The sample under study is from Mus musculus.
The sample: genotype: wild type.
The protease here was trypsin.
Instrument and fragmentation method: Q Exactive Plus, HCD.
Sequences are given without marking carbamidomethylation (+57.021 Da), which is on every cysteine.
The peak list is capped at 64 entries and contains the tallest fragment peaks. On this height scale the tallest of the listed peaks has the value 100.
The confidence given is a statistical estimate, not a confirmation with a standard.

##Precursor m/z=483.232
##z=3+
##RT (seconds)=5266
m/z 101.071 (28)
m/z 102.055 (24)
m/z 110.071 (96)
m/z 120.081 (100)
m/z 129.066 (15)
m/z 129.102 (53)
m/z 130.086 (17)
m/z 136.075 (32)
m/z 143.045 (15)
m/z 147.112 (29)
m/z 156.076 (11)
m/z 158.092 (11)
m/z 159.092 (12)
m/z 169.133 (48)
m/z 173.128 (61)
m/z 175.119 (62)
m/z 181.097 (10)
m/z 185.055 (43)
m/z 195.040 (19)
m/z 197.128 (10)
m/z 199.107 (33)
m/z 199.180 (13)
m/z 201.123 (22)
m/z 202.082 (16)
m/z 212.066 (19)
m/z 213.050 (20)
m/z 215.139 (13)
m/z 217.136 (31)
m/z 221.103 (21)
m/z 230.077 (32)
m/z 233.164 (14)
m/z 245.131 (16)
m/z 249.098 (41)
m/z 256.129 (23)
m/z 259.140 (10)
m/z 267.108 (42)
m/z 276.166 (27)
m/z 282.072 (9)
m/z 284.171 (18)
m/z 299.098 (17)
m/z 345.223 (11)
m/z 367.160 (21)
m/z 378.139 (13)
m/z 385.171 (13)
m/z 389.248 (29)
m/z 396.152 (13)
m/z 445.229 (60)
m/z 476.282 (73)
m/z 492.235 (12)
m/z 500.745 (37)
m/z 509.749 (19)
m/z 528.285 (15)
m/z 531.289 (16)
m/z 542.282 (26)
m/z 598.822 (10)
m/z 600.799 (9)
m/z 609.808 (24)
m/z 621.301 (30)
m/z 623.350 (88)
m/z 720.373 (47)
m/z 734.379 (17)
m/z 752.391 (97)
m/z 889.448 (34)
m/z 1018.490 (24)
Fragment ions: 102.055 (immonium E); 110.071 (immonium H); 120.081 (immonium F); 158.092 (y1-NH3); 173.128 (int. SI-CO); 175.119 (y1); 197.128 (int. LT-H2O); 201.123 (int. SI); 202.082 (a2); 212.066 (b2-H2O); 213.050 (b2-NH3); 215.139 (int. LT); 230.077 (b2); 259.140 (y2-NH3); 267.108 (int. Q[+0.9840]H); 276.166 (y2); 299.098 (b3-H2O); 378.139 (int. Q[+0.9840]HE-H2O); 389.248 (y3); 396.152 (int. Q[+0.9840]HE); 445.229 (y7^2+); 476.282 (y4); 500.745 (y8-H2O^2+); 509.749 (y8^2+); 600.799 (y10-H2O^2+); 609.808 (y10^2+); 623.350 (y5); 734.379 (y6-H2O); 752.391 (y6); 889.448 (y7); 1018.490 (y8)
Interpretation: DNSIQ[+0.9840]HEFSLTR
Chance of being right: 0.99
Chemical formula: C61H94N18O23
Calculated monoisotopic mass: 1446.6739 Da
Explained intensity: 60%
Protein's organism: Mus musculus
Precursor neutral mass: 1446.674 Da
Residues whose order the peaks leave open: D1-N2, S3-I4